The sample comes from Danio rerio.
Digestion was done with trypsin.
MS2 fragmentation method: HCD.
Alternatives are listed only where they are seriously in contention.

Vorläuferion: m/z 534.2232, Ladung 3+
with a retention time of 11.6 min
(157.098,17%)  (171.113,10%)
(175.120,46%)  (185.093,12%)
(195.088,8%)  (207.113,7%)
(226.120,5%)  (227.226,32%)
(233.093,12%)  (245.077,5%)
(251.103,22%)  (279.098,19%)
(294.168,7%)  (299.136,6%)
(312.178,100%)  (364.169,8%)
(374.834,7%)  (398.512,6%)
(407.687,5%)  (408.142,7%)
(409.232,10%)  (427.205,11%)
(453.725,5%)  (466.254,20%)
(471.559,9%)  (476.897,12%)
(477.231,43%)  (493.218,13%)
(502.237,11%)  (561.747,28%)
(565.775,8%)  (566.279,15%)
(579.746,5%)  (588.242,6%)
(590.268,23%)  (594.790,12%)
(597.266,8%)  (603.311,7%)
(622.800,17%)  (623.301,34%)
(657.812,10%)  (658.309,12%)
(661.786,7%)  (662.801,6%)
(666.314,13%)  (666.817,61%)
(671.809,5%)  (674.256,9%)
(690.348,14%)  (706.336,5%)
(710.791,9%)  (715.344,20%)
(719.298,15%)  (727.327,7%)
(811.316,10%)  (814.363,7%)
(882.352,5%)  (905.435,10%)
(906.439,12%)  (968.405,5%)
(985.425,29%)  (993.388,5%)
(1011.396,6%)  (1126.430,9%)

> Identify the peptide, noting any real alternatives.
{"YDEAHGNSHYDHR": "99%"}

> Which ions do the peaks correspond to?
- 175.120: y1 +R
- 312.178: y2 +H
- 427.205: y3 +D
- 590.268: y4 +Y
- 727.327: y5 +H
- 364.169: y5^2
- 814.363: y6 +S
- 407.687: y6^2
- 985.425: y8 +GN
- 493.218: y8^2
- 561.747: y9^2 +H
- 597.266: y10^2 +A
- 398.512: y10^3
- 661.786: y11^2 +E
- 719.298: y12^2 +D
- 279.098: b2 +YD
- 408.142: b3 +E
- 1011.396: b9
- 294.168: y2-H2O
- 968.405: y8-NH3
- 710.791: y12-NH3^2
- 993.388: b9-H2O
- 251.103: a2
- 195.088: int HG
- 245.077: int DE